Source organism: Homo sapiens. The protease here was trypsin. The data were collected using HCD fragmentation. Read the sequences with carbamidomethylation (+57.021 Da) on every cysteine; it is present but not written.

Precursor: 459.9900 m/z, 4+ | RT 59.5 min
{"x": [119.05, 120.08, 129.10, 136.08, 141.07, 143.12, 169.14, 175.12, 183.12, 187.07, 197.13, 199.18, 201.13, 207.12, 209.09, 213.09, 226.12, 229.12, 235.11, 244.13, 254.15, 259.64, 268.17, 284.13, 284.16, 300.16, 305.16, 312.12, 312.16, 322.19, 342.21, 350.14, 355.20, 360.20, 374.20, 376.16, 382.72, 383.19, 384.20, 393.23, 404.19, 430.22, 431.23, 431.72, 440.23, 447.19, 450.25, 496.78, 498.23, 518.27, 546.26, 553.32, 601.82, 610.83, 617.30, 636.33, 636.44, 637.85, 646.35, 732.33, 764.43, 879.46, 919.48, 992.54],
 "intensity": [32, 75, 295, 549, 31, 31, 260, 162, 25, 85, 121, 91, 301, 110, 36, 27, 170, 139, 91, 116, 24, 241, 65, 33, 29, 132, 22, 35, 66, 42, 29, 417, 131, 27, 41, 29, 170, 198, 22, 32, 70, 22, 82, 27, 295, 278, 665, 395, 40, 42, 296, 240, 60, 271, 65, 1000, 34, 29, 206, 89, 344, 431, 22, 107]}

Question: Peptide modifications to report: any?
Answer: No modifications to list.

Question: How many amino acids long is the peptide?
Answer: It contains 16 residues.

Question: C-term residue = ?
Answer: Arginine, written R.

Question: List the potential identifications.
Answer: YADPVADLLDKWGAFR (confidence 99%)

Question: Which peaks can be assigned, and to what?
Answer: 175.12 y1; 322.19 y2; 393.23 y3; 450.25 y4; 636.33 y5; 764.43 y6; 382.72 y6++; 879.46 y7; 440.23 y7++; 992.54 y8; 496.78 y8++; 553.32 y9++; 610.83 y10++; 646.35 y11++; 235.11 b2; 350.14 b3; 447.19 b4; 546.26 b5; 617.30 b6; 732.33 b7; 305.16 y2-NH3; 374.20 y6-NH3++; 431.72 y7-NH3++; 601.82 y10-H2O++; 207.12 a2; 518.27 a5; 169.14 PV-CO internal; 187.07 AD internal; 197.13 PV internal; 201.13 DL-CO internal; 213.09 DP internal; 229.12 DL internal; 244.13 DK internal; 268.17 PVA internal; 284.13 ADP internal; 300.16 ADL internal; 312.16 DPV internal; 342.21 DLL internal; 430.22 DKW internal; 120.08 F immonium; 136.08 Y immonium

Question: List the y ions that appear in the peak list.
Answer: y1, y2, y3, y4, y5, y6, y7, y8, y9, y10 and y11.

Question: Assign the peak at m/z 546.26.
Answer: That peak, m/z 546.26, is b5: the first 5 residues (YADPV), charge 1+.